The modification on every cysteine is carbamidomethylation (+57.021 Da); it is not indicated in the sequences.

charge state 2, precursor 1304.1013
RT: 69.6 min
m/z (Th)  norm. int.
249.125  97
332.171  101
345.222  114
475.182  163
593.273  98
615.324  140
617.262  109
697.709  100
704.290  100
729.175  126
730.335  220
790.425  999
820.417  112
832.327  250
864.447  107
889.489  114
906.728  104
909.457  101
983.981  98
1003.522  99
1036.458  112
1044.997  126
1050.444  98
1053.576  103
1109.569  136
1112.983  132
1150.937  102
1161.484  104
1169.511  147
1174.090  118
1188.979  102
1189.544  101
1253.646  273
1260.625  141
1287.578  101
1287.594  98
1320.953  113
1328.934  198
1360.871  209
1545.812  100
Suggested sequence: EECNLWTEVWQENVPGSFGGIR (probable, 90%)
Mass error: +0.8 ppm
Cleavages seen: 8 of 21
Protein match: Proteasome adapter and scaffold protein ECM29 (ECPAS, Q5VYK3)
Residues: 1501-1522
Protein's organism: Homo sapiens
Neutral mass: 2606.188 Da
Order not shown by the fragments: E1-W6, T7-E8, Q11-E12, P15-G19, G20-R22
Fragment ions: 345.22 is y(3) +GIR; 790.43 is y(8); 889.49 is y(9) +V; 1003.52 is y(10) +N; 1260.63 is y(12) +QE; 1545.81 is y(14) +VW; 832.33 is b(6); 1161.48 is b(9) +TEV

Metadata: Taxonomy: Homo sapiens. The sample was digested using trypsin.